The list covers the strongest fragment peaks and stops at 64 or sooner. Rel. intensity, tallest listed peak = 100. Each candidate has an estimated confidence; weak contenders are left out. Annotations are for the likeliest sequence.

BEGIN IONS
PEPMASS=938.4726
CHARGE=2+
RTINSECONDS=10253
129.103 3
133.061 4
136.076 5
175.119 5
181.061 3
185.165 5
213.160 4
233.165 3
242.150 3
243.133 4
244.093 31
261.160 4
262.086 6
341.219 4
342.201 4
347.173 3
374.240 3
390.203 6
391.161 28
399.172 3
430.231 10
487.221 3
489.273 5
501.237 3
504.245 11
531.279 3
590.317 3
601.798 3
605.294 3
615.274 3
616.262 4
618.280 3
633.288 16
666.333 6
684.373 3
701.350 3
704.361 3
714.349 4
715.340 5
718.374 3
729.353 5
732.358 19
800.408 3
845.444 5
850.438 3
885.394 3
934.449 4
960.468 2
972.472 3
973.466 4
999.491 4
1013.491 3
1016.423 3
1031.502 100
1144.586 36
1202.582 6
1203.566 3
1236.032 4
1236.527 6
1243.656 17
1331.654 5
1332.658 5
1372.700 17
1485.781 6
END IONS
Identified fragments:
y4: 374.24
y6: 590.32
y7: 718.37
y9: 934.45
y10: 1031.50
y11: 1144.59
y12: 1243.66
y13: 1372.70
y14: 1485.78
b2: 244.09
b3: 391.16
b4: 504.25
b5: 633.29
b6: 732.36
b7: 845.44
y1-H2O: 129.10
y7-NH3: 701.35
y10-H2O: 1013.49
b4-NH3: 487.22
b5-H2O: 615.27
b5-NH3: 616.26
b6-H2O: 714.35
a5: 605.29
a6: 704.36
internal VL-CO: 185.17
internal VL: 213.16
internal FL-CO: 233.17
internal LE: 243.13
internal FL: 261.16
internal LEV: 342.20
internal FLE: 390.20
internal FLEV: 489.27
Call: DQFLEVLPSEQSEGGLK
Confidence: secure
Could also be: none close
Modifications: none
Elemental formula: C82H130N20O30
Calculated mass: 1874.9262 Da
Precursor error: +2.4 ppm
Share of listed intensity explained: 74%
Cleavages seen: 10 of 16
Observed mass: 1874.931 Da

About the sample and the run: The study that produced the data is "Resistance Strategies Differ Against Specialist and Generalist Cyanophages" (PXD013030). Sample conditions: organism: Synechococcus; treatment: cyanophage infection. The protein sample was treated with trypsin for digestion. The fragmentation method was HCD, and the measurements were made on Q Exactive.